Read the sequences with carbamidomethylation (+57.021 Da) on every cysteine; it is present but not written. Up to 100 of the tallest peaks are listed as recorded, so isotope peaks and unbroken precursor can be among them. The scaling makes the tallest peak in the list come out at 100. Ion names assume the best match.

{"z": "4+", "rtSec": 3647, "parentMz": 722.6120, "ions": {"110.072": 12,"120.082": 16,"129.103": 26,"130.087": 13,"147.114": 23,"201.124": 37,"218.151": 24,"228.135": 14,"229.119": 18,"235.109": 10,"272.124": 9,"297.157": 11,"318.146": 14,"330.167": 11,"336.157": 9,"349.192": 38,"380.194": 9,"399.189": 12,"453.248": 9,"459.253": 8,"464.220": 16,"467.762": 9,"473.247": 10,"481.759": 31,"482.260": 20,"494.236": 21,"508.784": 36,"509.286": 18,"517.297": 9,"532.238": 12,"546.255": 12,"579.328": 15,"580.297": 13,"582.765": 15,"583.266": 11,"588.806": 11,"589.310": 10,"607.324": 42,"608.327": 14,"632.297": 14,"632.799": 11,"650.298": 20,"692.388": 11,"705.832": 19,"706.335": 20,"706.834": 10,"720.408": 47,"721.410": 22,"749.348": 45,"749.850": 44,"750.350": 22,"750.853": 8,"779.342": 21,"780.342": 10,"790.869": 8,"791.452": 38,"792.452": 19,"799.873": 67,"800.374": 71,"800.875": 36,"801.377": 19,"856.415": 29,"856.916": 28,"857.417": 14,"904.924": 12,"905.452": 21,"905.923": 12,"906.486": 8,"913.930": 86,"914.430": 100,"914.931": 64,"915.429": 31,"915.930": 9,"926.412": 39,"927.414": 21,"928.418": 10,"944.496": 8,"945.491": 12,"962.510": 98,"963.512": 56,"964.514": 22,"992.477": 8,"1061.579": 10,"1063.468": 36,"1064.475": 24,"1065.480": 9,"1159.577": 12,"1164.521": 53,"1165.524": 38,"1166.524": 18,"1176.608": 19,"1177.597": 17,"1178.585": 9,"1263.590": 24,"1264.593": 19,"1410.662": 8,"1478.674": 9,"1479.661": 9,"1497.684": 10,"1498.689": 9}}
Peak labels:
147.114	y1+ +K
218.151	y2+ +A
349.192	y3+ +M
464.220	y4+ +D
650.298	y5+ +W
779.342	y6+ +E
926.412	y7+ +F
1063.468	y8+ +H
532.238	y8++
1164.521	y9+ +T
582.765	y9++
1263.590	y10+ +V
632.297	y10++
1410.662	y11+ +F
705.832	y11++
1497.684	y12+ +S
749.348	y12++
799.873	y13++ +T
856.415	y14++ +L
913.930	y15++ +D
228.135	b2+ +VQ
494.236	b4+ +EH
607.324	b5+ +L
720.408	b6+ +L
791.452	b7+ +A
453.248	b8++ +N
962.510	b9+ +G
481.759	b9++
1061.579	b10+ +V
1176.608	b11+ +D
588.806	b11++
129.103	y1-H2O+
130.087	y1-NH3+
201.124	y2-NH3+
790.869	y13-H2O++
904.924	y15-H2O++
944.496	b9-H2O+
945.491	b9-NH3+
473.247	b9-NH3++
1159.577	b11-NH3+
580.297	b11-NH3++
579.328	a5+
229.119	int. DL
235.109	int. SF
272.124	int. GVD
318.146	int. TSF-H2O
330.167	int. DLT
336.157	int. TSF
380.194	int. EHL
110.072	imm(H)
120.082	imm(F)
482.260	b9++ isotope
583.266	y9++ isotope
589.310	b11++ isotope
608.327	b5+ isotope
632.799	y10++ isotope
706.335	y11++ isotope
706.834	y11++ 2nd isotope
721.410	b6+ isotope
749.850	y12++ isotope
750.350	y12++ 2nd isotope
750.853	y12++ 3rd isotope
780.342	y6+ isotope
792.452	b7+ isotope
800.374	y13++ isotope
800.875	y13++ 2nd isotope
801.377	y13++ 3rd isotope
856.916	y14++ isotope
857.417	y14++ 2nd isotope
914.430	y15++ isotope
914.931	y15++ 2nd isotope
915.429	y15++ 3rd isotope
927.414	y7+ isotope
928.418	y7+ 2nd isotope
963.512	b9+ isotope
964.514	b9+ 2nd isotope
1064.475	y8+ isotope
1065.480	y8+ 2nd isotope
1165.524	y9+ isotope
1166.524	y9+ 2nd isotope
1264.593	y10+ isotope
1498.689	y12+ isotope
Proposed peptides:
1. VQEHLLANGVDLTSFVTHFEWDMAK 99%
Modified residues: none; Molecular formula: C131H195N33O39S; Monoisotopic mass: 2886.4011 Da; Error: +6.2 ppm; Intensity explained: 90%; Backbone bonds with an ion: 22 of 24; Precursor neutral mass: 2886.419 Da; Residues the ladder does not order: V1-Q2, E3-H4

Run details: Organism of origin: Homo sapiens. The protease used was trypsin. Method used for fragmentation: HCD.